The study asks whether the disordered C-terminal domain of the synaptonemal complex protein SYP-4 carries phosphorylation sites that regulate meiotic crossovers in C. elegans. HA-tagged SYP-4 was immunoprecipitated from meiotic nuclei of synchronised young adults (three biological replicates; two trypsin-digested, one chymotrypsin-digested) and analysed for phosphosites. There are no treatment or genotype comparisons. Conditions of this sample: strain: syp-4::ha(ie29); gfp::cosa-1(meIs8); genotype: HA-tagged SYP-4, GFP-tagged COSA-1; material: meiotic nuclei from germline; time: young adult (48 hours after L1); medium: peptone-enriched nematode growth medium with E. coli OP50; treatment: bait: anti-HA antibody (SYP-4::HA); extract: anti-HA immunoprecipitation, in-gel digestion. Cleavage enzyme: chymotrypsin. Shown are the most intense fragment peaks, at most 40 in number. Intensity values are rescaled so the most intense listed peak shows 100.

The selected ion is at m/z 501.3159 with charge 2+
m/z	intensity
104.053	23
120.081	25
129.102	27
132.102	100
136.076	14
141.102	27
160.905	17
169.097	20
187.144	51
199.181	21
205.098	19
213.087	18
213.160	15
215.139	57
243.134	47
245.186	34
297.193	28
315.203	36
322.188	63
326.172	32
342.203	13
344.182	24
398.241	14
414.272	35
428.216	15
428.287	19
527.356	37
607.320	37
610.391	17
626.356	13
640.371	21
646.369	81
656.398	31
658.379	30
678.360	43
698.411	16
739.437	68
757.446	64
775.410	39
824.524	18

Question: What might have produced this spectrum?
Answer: SKVVLETIL (99%)

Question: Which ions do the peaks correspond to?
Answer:
y1 132.102
y2 245.186
b3-H2O 297.193
b3 315.203
internal-LET-H2O 326.172
internal-VLE 342.203
internal-LET 344.182
b4 414.272
b5 527.356
b6 656.398
b7-H2O 739.437
b7 757.446

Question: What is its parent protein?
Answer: Translation initiation factor eIF2B subunit alpha (ZK1098.4, P34604), residues 135 to 143.

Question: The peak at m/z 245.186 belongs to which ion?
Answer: What appears at m/z 245.186 is y2, namely the last 2 residues (IL), charge 1+.

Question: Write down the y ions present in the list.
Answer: y1 and y2.